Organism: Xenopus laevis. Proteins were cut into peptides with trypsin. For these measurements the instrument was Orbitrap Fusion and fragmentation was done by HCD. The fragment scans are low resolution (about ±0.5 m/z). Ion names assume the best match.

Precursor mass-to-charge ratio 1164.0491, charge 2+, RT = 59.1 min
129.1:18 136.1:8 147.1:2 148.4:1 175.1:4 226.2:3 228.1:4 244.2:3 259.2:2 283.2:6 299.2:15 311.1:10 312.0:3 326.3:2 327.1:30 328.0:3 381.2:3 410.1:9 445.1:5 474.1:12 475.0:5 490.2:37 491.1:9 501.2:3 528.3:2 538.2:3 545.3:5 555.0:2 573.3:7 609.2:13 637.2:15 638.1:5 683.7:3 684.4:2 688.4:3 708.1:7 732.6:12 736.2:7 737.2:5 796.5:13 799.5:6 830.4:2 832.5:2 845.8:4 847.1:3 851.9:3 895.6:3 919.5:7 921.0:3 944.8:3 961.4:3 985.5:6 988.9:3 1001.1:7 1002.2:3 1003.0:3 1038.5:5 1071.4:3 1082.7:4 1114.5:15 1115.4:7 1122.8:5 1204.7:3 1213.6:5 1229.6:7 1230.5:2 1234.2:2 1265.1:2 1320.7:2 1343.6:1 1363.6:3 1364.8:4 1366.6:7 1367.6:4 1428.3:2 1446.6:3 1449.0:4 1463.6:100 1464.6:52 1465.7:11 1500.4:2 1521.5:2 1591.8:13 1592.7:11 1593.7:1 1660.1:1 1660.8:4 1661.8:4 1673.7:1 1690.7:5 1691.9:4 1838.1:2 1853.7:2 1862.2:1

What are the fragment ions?
- 175.1: y1
- 299.2: a2
- 327.1: b2
- 490.2: b3
- 491.1: b3 isotope
- 501.2: y3
- 609.2: a4
- 637.2: b4
- 638.1: b4 isotope
- 732.6: y11²⁺
- 736.2: b5
- 796.5: y12²⁺
- 799.5: y6
- 919.5: y14²⁺
- 961.4: b7
- 985.5: y7
- 1001.1: y15²⁺
- 1114.5: y8
- 1115.4: y8 isotope
- 1213.6: b9
- 1229.6: y9
- 1230.5: y9 isotope
- 1366.6: y10
- 1367.6: y10 isotope
- 1446.6: y11-NH3
- 1463.6: y11
- 1464.6: y11 isotope
- 1591.8: y12
- 1592.7: y12 isotope
- 1690.7: y13

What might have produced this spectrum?
* YYYFVKPHDEWGLQYYR [0.99]

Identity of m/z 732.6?
That's y11²⁺ at m/z 732.6, in other words the last 11 residues (PHDEWGLQYYR), charge 2+.

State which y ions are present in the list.
y1, y3, y6, y7, y8, y9, y10, y11, y12, y13, y14 and y15.

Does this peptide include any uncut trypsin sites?
None were missed.